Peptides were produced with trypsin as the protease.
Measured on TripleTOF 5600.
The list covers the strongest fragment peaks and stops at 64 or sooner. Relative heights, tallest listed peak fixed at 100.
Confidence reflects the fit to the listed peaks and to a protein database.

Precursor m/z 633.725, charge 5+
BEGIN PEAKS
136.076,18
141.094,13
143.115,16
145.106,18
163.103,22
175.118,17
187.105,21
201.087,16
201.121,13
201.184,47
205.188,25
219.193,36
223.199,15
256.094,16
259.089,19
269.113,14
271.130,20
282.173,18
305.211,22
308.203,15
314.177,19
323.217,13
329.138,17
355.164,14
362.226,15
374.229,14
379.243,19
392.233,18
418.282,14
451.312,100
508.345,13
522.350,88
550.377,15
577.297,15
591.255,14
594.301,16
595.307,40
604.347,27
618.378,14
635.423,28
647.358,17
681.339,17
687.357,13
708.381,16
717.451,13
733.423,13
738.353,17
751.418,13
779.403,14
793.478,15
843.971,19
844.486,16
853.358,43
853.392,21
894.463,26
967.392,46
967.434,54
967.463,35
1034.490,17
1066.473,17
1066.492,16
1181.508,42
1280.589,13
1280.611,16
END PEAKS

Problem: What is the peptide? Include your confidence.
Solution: (itraq8)-SSDSGDNVDVVVPPLAESIADGTLAK(itraq8)
Probability: 0.99

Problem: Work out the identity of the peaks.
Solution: 451.312 y1, 522.350 y2, 635.423 y3, 793.478 y5, 843.971 y14²⁺, 392.233 b1, 594.301 b3, 681.339 b4, 738.353 b5, 853.392 b6, 967.434 b7, 1066.492 b8, 1181.508 b9, 1280.589 b10, 329.138 DNV internal, 595.307 PPLAES internal, 305.211 tag ion, 844.486 y14²⁺+i